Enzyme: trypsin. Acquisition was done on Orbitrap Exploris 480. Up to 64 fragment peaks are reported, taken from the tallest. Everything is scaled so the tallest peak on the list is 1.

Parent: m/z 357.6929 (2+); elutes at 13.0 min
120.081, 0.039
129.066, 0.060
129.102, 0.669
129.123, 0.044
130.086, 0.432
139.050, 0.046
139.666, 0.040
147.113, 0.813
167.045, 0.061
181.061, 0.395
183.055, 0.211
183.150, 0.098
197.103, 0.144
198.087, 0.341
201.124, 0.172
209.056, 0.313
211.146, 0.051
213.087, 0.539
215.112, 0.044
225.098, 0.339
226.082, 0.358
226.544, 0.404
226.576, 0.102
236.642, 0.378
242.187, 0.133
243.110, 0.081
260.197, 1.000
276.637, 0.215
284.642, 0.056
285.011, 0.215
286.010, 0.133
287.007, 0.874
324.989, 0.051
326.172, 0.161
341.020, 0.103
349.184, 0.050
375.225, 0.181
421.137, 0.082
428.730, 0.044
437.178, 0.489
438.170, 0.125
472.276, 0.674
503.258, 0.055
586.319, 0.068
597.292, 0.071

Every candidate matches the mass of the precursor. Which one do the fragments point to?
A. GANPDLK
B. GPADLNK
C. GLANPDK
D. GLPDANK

(A)
Matched ions (b and y): 8 for A, 1 for B, 1 for C and 1 for D.

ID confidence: firm
Assigned peaks: {"147.113": "y1", "260.197": "y2", "375.225": "y3", "472.276": "y4", "236.642": "y4^2", "586.319": "y5", "129.066": "b2", "243.110": "b3", "129.102": "y1-H2O", "130.086": "y1-NH3", "242.187": "y2-H2O", "225.098": "b3-H2O", "226.082": "b3-NH3", "437.178": "b5-H2O", "215.112": "a3", "213.087": "internal PD", "326.172": "internal PDL"}